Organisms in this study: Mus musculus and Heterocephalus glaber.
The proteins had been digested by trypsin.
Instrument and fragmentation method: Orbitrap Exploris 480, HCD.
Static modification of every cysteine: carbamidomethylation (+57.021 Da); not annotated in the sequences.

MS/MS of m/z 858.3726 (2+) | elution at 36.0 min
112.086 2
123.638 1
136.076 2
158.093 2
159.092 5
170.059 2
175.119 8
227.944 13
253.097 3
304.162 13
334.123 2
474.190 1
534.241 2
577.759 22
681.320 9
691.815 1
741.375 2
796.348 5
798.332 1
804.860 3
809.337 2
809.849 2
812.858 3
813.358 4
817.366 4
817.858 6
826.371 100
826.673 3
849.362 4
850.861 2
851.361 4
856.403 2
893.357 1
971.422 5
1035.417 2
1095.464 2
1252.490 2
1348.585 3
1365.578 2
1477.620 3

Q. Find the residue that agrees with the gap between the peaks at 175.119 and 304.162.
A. The step is 129.043; glutamate (E) has residue mass 129.043 and matches it.

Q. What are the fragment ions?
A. 112.086 imm. R-NH3, 158.093 y1-NH3, 159.092 imm. W, 175.119 y1, 304.162 y2, 334.123 b2, 577.759 y9(2+), 681.320 y5, 691.815 y11(2+), 796.348 y6, 826.371 p-CH4SO(2+), 849.362 p-H2O(2+), 893.357 y7-H2O, 971.422 b8-CH4SO, 1035.417 b8, 1348.585 b11-CH4SO, 1477.620 b12-CH4SO

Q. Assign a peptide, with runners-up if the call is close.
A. WM[Oxidation]IDSRDDFTEER [near certain]

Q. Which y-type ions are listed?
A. y1, y2, y5, y6, y9 and y11.

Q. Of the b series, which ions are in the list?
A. b2 and b8.

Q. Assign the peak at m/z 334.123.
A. The ion b2 accounts for m/z 334.123: the first 2 residues (WM), charge 1+.

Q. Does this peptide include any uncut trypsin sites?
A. Yes; the enzyme missed 1, after R6.